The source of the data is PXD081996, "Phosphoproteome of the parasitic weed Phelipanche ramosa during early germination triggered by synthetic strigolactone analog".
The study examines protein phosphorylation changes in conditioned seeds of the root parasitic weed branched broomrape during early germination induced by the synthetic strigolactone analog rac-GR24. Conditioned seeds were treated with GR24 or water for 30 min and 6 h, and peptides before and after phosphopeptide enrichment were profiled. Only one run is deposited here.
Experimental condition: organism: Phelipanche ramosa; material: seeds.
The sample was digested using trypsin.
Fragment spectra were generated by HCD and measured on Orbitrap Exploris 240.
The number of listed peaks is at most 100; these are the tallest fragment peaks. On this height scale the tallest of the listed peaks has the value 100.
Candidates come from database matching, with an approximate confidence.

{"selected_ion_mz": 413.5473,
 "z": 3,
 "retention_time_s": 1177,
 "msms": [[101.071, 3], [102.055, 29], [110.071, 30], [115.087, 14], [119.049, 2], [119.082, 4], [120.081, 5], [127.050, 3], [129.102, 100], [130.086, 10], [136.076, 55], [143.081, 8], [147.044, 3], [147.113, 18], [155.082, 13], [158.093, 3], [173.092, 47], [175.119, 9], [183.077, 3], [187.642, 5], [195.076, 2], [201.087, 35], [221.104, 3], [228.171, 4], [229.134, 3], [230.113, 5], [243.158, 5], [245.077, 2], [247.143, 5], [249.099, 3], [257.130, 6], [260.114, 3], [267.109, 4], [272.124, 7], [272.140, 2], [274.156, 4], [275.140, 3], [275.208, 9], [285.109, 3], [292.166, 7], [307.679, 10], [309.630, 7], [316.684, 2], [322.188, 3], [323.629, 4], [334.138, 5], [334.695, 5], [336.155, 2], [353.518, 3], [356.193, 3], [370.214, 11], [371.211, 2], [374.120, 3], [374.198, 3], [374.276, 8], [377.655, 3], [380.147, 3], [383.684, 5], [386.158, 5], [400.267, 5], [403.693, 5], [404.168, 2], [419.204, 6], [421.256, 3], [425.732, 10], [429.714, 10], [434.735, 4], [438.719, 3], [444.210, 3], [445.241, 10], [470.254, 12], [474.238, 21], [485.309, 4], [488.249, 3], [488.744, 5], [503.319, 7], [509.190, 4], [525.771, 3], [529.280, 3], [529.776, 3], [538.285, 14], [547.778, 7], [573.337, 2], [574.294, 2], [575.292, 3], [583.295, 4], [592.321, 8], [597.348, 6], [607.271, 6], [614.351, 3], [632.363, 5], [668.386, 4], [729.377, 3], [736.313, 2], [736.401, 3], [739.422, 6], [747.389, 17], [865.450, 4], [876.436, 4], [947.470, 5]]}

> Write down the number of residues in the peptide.
A total of 10 residues.

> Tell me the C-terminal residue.
It is lysine (K).

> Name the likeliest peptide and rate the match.
YKAEDEQ(+0.98)VKK
Chance of being right: 0.99

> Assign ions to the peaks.
* 147.113 = y1
* 275.208 = y2
* 374.276 = y3
* 187.642 = y3(2+)
* 503.319 = y4
* 632.363 = y5
* 316.684 = y5(2+)
* 747.389 = y6
* 374.198 = y6(2+)
* 876.436 = y7
* 438.719 = y7(2+)
* 947.470 = y8
* 474.238 = y8(2+)
* 538.285 = y9(2+)
* 292.166 = b2
* 607.271 = b5
* 736.313 = b6
* 129.102 = y1-H2O
* 130.086 = y1-NH3
* 485.309 = y4-H2O
* 614.351 = y5-H2O
* 307.679 = y5-H2O(2+)
* 729.377 = y6-H2O
* 429.714 = y7-H2O(2+)
* 529.280 = y9-H2O(2+)
* 529.776 = y9-NH3(2+)
* 274.156 = b2-H2O
* 275.140 = b2-NH3
* 374.120 = internal-EDE
* 444.210 = internal-KAED
* 102.055 = imm. E
* 136.076 = imm. Y

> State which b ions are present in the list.
b2, b5 and b6.

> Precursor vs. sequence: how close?
m/z calculated: 413.5470. Resulting error: +0.8 ppm.

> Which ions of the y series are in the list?
y1, y2, y3, y4, y5, y6, y7, y8 and y9.

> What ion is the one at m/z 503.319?
m/z 503.319 represents y4, namely the last 4 residues (QVKK), charge 1+.